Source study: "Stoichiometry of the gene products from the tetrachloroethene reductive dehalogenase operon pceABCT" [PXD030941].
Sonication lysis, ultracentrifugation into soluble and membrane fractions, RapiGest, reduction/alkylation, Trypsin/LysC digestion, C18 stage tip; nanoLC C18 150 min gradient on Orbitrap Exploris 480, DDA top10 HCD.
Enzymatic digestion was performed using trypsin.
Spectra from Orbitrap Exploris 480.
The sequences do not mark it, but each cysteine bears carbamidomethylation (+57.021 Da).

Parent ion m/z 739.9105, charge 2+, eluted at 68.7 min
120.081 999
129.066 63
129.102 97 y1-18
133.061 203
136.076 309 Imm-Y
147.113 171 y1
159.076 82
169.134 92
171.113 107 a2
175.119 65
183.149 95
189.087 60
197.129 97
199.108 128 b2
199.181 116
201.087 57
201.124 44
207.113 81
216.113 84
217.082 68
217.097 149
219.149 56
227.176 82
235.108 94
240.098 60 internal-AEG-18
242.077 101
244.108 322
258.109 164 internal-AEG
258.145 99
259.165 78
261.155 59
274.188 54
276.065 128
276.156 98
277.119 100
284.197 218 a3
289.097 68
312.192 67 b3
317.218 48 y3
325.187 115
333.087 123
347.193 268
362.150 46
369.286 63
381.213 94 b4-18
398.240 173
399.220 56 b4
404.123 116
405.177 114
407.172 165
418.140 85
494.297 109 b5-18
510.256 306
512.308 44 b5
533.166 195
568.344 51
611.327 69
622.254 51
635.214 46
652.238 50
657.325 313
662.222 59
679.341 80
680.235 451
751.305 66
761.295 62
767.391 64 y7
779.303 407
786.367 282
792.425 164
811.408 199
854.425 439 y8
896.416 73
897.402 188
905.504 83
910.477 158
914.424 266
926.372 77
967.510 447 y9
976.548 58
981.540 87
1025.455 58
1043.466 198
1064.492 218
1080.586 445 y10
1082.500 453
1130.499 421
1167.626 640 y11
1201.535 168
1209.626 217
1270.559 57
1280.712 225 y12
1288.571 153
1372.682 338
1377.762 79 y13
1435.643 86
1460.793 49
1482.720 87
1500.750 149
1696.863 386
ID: TPISLISSYAEGIK - near certain, 99%
Theoretical neutral mass: 1477.8028 Da | Precursor neutral mass: 1477.806 Da
Probably mixed in: DCGAEFVFSASEQEFYAEK (3+), giving 276.065: b2; 276.156: y2; 333.087: b3; 347.193: y3; 404.123: b4; 510.256: y4; 533.166: b5; 657.325: y5; 680.235: b6; 779.303: b7; 786.367: y6; 914.424: y7; 926.372: b8; 1043.466: y8; 1130.499: y9; 1201.535: y10; 1288.571: y11; 1435.643: y12